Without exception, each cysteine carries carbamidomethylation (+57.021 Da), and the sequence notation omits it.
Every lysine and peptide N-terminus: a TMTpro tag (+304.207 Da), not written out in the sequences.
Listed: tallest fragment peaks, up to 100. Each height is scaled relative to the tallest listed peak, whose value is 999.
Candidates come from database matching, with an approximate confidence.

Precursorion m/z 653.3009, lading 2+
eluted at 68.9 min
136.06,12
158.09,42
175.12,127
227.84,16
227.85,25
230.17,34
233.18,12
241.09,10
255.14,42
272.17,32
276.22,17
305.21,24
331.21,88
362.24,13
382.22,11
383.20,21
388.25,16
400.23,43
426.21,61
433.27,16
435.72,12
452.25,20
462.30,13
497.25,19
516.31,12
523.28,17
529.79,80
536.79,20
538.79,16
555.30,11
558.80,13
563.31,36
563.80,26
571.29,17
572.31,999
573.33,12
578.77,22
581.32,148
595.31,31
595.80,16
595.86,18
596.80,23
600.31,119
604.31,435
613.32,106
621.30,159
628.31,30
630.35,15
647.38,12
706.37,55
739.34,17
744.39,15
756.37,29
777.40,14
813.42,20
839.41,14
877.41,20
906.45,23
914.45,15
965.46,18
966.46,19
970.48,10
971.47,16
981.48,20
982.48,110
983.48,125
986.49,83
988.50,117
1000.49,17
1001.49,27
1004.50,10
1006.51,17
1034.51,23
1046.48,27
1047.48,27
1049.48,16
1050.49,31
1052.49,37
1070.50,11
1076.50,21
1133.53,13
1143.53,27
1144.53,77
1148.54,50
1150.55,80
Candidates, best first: {"M(ox)QGGNS(ph)GVR": "99%"}
Modified residues: oxidation on M1 and phosphorylation on S6; Precursor error: +0.3 ppm; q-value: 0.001; Protein: Eukaryotic translation initiation factor 2-alpha kinase 1 (EIF2AK1, Q9BQI3); Residues: 1-9; Residues the ladder does not order: Q2-S6, G7-V8
Peak labels: 158.09 [y1-NH3] | 175.12 [y1] | 241.09 [y4-NH3++] | 305.21 [intact tag] | 331.21 [y3] | 400.23 [y4-H3PO4] | 452.25 [b1] | 516.31 [b2-CH4SO] | 571.29 [y6-H3PO4] | 573.33 [b3-CH4SO] | 604.31 [precursor-H3PO4++] | 621.30 [precursor-CH4SO++] | 628.31 [y7-H3PO4] | 630.35 [b4-CH4SO] | 744.39 [b5-CH4SO] | 756.37 [y8-H3PO4] | 877.41 [b6-H3PO4]
Probably mixed in: GATGDAEQPR, 2+, precursor 653.34. Ions: 272.17 [y2] | 433.27 [b2] | 600.31 [y5] | 706.37 [b5] | 777.40 [b6] | 906.45 [b7] | 1034.51 [b8]

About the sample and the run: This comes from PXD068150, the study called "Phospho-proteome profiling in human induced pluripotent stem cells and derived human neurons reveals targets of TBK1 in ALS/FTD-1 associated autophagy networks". Biological source: Homo sapiens. Conditions of this sample: method: TMTpro 18-plex, Orbitrap HCD MS2. The peptides result from digestion with trypsin. MS2 fragmentation method: HCD.